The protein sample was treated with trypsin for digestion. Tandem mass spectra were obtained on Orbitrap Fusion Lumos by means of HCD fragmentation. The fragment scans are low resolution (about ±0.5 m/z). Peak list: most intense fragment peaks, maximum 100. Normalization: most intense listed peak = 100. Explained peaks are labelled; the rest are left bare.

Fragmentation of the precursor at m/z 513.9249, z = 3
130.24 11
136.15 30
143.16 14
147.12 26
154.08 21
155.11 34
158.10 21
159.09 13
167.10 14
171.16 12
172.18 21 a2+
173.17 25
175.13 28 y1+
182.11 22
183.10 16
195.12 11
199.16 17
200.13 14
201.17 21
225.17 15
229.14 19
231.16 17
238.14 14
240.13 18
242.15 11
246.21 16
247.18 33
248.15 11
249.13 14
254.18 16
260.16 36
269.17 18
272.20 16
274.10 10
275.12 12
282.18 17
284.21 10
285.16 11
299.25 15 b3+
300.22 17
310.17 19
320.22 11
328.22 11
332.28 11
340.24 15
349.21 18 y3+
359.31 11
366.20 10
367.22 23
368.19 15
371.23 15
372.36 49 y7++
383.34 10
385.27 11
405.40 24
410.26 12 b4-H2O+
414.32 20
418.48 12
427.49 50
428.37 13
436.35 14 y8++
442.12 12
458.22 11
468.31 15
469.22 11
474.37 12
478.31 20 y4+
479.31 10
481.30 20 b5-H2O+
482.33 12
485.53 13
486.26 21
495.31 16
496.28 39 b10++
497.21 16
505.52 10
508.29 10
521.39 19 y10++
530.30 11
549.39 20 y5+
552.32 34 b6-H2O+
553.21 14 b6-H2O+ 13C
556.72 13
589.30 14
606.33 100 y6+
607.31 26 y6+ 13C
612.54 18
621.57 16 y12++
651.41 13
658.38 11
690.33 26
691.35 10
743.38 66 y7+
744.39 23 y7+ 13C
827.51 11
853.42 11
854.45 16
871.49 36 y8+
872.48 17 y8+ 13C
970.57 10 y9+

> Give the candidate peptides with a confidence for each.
{"QAVEAAVQHGAESSR": "near certain, 99%"}

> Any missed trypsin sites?
It has none.

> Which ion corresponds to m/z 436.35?
For m/z 436.35, the assignment is y8++: the last 8 residues (QHGAESSR), charge 2+.